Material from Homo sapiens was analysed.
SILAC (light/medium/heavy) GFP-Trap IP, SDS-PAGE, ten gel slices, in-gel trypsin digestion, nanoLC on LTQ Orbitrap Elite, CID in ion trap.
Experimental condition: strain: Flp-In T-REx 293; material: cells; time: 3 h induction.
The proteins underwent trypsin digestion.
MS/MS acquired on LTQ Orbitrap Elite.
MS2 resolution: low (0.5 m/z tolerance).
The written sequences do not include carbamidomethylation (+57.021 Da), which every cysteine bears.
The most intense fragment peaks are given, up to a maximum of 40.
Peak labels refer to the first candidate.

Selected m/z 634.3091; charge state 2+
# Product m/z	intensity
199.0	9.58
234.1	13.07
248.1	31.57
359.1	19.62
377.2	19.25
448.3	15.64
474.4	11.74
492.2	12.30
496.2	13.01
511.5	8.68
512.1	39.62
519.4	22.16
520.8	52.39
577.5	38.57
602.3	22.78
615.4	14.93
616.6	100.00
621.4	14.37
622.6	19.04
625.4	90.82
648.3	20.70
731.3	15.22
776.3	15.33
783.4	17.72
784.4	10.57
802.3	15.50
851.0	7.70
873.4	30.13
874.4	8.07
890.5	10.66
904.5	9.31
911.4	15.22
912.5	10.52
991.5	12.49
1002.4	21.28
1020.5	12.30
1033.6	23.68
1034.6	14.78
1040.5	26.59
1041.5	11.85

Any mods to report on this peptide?
Yes, this peptide carries a SILAC label on K11.

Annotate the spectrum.
y2 +PK[Label:2H(4)] at 248.1 | y3 +E at 377.2 | y4 +A at 448.3 | y5 +A at 519.4 | y6 +E at 648.3 | y7 +Q at 776.3 | y8 +N at 890.5 | y9 +T at 991.5 | y9++ at 496.2 | b4 at 492.2 | b9 at 1020.5 | y3-H2O at 359.1 | b4-H2O at 474.4 | b5-H2O at 602.3 | b6-H2O at 731.3 | b7-H2O at 802.3 | b9-H2O at 1002.4 | b8-H2O or y8-NH3 at 873.4 | p-H2O++ at 625.4

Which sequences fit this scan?
EFTNQEAAEPK[Label:2H(4)]
Posterior probability: 99%
Also possible: none

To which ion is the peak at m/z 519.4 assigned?
m/z 519.4, ion y5, the last 5 residues (AAEPK), charge 1+.

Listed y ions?
y2, y3, y4, y5, y6, y7, y8 and y9.

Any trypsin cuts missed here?
It has none.

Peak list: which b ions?
b4 and b9.